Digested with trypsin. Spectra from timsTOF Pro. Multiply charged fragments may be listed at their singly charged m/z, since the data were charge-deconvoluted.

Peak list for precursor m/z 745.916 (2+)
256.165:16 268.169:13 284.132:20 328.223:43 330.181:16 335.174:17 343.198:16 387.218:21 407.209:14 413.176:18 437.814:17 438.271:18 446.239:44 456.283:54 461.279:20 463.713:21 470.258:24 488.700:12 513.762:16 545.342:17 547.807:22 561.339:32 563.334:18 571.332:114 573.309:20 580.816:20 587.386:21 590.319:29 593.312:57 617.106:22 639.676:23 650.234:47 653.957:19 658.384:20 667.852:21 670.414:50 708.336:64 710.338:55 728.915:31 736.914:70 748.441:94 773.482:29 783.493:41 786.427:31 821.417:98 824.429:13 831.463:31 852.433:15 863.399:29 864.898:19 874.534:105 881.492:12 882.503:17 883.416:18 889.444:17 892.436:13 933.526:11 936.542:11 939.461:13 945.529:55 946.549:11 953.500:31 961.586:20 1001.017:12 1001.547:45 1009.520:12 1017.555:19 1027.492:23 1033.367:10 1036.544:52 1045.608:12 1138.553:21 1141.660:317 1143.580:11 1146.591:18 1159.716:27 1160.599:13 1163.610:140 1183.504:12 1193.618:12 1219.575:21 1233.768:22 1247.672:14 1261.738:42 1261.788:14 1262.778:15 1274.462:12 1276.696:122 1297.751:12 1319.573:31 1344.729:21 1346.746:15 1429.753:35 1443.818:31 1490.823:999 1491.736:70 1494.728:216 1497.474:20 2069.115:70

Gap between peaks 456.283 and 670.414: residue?
For a gap of 214.131, the match is lysine (K) with hydroxyisobutyrylation, with residue mass 214.132.

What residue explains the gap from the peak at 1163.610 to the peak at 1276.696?
Difference 113.086, in line with leucine or isoleucine (L/I) (residue mass 113.084).

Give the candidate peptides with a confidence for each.
TLLQK(+86.04)LDFPAMK
Confidence in the match: strong

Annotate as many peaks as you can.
{"446.239": "y4", "593.312": "y5", "708.336": "y6", "821.417": "y7", "1163.610": "y9", "1276.696": "y10", "328.223": "b3", "456.283": "b4", "670.414": "b5", "783.493": "b6", "1045.608": "b8", "1344.729": "b11", "1017.555": "y8-H2O", "1146.591": "y9-NH3", "573.309": "y9-H2O 2+", "438.271": "b4-H2O", "881.492": "b7-NH3", "736.914": "precursor-H2O 2+", "1490.823": "precursor", "590.319": "K(+86.04)LDF internal"}

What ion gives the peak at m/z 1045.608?
m/z 1045.608 is b8: the first 8 residues (TLLQKLDF), charge 1+.

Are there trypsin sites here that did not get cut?
Zero missed sites.

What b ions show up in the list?
b3, b4, b5, b6, b8 and b11.

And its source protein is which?
Lactoylglutathione lyase (Glo1, Q9CPU0), residues 56 to 67.